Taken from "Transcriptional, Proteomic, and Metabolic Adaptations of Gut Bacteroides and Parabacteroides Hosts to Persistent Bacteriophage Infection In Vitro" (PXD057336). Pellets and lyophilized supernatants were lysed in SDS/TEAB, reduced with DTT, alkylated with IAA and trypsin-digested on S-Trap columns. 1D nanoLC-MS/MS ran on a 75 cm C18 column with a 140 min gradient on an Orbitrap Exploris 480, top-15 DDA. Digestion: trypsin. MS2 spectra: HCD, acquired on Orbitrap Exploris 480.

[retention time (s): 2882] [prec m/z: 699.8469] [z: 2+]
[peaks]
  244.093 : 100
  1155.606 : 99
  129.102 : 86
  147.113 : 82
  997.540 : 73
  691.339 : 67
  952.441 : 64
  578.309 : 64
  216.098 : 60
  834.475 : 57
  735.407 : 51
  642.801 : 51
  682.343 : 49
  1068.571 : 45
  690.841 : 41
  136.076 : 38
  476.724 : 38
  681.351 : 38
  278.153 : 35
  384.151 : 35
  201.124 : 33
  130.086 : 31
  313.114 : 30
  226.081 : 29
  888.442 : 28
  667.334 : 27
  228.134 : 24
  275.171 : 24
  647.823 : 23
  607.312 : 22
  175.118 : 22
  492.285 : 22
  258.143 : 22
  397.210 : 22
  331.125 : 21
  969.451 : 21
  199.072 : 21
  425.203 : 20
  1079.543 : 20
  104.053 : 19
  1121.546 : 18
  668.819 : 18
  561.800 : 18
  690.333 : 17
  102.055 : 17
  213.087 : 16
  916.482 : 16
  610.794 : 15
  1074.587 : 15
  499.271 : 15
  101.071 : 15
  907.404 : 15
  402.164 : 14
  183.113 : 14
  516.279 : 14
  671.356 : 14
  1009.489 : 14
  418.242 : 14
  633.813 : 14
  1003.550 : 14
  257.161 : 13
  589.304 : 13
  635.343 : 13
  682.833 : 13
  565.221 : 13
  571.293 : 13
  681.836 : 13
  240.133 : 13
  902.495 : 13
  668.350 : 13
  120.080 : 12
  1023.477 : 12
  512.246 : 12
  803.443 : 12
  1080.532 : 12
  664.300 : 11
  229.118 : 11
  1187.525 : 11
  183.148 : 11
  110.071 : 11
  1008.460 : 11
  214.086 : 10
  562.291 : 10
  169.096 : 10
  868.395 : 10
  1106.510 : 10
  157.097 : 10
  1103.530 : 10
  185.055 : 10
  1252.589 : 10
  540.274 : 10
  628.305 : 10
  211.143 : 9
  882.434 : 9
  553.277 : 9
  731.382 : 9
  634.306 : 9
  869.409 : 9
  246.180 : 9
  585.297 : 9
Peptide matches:
  NESAYVKDTLMK - 0.90
PTMs: none
Formula: C60H99N15O21S
Calculated monoisotopic mass: 1397.6861 Da
Bonds covered: 10 of 11
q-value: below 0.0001
Order taken from the database: N1-E2
Fragment ions:
mz,ion
102.055,imm E
104.053,imm M
129.102,y1-H2O
130.086,y1-NH3
136.076,imm Y
147.113,y1
216.098,a2
226.081,b2-H2O
244.093,b2
278.153,y2
313.114,b3-H2O
331.125,b3
384.151,b4-H2O
402.164,b4
492.285,y4
499.271,y8^2+
565.221,b5
578.309,y10^2+
589.304,y5-H2O
607.312,y5
664.300,b6
690.841,parent-H2O^2+
691.339,parent-NH3^2+
735.407,y6
834.475,y7
997.540,y8
1008.460,b9
1068.571,y9
1103.530,b10-H2O
1121.546,b10
1155.606,y10
1252.589,b11